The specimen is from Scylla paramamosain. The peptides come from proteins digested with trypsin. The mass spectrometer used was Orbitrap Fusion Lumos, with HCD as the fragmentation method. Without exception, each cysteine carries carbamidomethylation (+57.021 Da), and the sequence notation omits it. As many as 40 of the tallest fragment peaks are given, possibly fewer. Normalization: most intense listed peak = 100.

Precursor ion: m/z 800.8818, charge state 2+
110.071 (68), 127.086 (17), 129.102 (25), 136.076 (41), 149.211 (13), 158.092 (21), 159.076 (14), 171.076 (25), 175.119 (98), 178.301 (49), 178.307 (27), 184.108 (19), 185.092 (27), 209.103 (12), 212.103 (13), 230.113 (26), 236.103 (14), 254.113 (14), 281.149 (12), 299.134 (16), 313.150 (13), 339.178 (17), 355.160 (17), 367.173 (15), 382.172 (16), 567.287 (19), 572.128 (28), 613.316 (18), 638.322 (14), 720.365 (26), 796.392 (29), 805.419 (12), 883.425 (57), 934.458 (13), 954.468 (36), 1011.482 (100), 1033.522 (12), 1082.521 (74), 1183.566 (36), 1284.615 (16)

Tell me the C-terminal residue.
That is arginine (R).

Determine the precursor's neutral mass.
1599.749 Da, which is the difference m/z − 1.00728 multiplied by 2.

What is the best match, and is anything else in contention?
AGTSTTAGASGTAGTSFR
How sure: 99%

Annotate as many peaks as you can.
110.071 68 n/a
127.086 17 n/a
129.102 25 n/a
136.076 41 n/a
149.211 13 n/a
158.092 21 y1-17
159.076 14 internal GT
171.076 25 n/a
175.119 98 y1
178.301 49 n/a
178.307 27 n/a
184.108 19 n/a
185.092 27 n/a
209.103 12 n/a
212.103 13 b3-18
230.113 26 b3
236.103 14 n/a
254.113 14 n/a
281.149 12 n/a
299.134 16 b4-18
313.150 13 n/a
339.178 17 n/a
355.160 17 n/a
367.173 15 n/a
382.172 16 n/a
567.287 19 y5
572.128 28 n/a
613.316 18 n/a
638.322 14 y6
720.365 26 n/a
796.392 29 y8
805.419 12 n/a
883.425 57 y9
934.458 13 n/a
954.468 36 y10
1011.482 100 y11
1033.522 12 n/a
1082.521 74 y12
1183.566 36 y13
1284.615 16 y14

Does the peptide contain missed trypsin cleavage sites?
Zero.

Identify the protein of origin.
Cuticle protein (O3P69_008591, A0AAW0SM22), residues 496 to 513.

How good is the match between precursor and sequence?
m/z calculated: 800.8817. Resulting error: +0.1 ppm.